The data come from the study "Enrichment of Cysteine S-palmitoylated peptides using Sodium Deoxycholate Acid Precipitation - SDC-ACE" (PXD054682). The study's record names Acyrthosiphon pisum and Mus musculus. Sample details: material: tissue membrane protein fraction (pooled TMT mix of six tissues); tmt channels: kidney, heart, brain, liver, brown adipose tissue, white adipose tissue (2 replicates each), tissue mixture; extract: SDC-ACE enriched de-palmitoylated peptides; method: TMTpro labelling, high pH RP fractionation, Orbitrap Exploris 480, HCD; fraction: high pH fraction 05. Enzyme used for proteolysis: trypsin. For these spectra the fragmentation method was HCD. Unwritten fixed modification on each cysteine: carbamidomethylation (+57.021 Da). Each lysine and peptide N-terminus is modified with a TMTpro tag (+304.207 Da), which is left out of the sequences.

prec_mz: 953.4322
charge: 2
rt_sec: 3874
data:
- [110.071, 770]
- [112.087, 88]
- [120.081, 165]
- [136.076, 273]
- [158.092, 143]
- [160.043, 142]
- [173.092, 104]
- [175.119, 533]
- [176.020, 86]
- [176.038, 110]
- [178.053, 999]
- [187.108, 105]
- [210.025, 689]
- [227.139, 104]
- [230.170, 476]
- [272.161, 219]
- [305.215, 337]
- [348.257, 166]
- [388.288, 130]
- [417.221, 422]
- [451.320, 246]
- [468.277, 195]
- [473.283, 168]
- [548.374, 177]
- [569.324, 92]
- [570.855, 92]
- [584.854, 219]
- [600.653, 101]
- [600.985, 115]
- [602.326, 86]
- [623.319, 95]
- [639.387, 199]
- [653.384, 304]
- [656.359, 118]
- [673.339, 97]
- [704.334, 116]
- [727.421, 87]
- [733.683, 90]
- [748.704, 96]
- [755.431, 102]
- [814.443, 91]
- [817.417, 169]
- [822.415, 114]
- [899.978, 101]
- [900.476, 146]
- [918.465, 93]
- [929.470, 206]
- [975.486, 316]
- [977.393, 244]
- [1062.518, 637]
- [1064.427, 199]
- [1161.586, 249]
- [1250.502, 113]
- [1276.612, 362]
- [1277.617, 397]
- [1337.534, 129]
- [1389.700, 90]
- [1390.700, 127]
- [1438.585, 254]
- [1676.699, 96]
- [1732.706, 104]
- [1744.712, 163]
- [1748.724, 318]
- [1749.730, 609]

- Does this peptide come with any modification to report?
  The answer is no.

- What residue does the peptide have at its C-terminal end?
  The residue is arginine (R).

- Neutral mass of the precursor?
  1904.850 Da, calculated as (m/z − 1.00728) × 2.

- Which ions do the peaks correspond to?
  175.119 (y1 +R), 417.221 (y4 +ANG), 977.393 (y9), 1064.427 (y10 +S), 1250.502 (y11 +W), 1337.534 (y12 +S), 1438.585 (y13 +T), 468.277 (b1 +Y), 569.324 (b2 +T), 656.359 (b3 +S), 929.470 (b5 +WS), 158.092 (y1-NH3), 112.087 (imm. R-NH3), 136.076 (imm. Y), 305.215 (whole tag)

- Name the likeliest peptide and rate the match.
  YTSWSPMGCDANGR, firm, 99%

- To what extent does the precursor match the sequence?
  The calculated value is m/z 953.4308, and the resulting error is +1.5 ppm.

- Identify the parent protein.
  General transcription factor 3C polypeptide 4 (Gtf3c4, Q8BMQ2, Mus musculus), residues 162 to 175.